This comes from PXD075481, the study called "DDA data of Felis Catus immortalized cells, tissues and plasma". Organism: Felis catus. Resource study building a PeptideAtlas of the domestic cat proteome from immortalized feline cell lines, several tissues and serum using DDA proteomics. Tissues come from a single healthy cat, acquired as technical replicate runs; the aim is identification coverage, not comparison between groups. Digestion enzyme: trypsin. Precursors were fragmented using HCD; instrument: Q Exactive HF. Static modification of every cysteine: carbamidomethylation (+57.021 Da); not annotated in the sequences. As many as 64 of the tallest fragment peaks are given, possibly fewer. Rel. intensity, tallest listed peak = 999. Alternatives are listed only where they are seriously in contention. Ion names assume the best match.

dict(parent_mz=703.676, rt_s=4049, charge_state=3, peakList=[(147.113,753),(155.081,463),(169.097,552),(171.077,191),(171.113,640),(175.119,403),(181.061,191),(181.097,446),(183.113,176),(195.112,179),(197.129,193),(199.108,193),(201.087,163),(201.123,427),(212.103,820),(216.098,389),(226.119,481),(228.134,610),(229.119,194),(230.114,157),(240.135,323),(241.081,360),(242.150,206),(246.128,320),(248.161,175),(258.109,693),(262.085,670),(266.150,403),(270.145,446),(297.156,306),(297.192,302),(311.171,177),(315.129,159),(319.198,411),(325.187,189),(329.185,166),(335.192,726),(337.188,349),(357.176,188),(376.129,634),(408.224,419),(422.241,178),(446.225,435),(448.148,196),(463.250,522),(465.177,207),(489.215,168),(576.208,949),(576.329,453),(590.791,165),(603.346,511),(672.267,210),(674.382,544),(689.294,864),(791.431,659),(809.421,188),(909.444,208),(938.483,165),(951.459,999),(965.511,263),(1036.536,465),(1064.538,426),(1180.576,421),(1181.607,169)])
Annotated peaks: y1 147.113, y2 248.161, y3 335.192, y4 463.250, y5 576.329, y7 791.431, y8 951.459, y9 1064.538, b2 262.085, b4 448.148, b5 576.208, b6 689.294, y4-NH3 446.225, b6-NH3 672.267, internal-ADQ 315.129, internal-DQI 357.176, internal-CSQ 376.129, internal-ICSQ 489.215
Peptide: NM(ox)ADQIVQEICSQIQSTK
Posterior probability: 99%
Modified residues: oxidation on M2 | Elemental formula: C85H145N25O33S2 | Monoisotopic mass: 2107.9878 Da | Intensity explained: 37% | Cleavages seen: 12 of 17 | Species: Felis catus | Precursor neutral mass: 2108.006 Da | Order not shown by the fragments: N1-M2, A3-D4, V7-E9, S12-Q13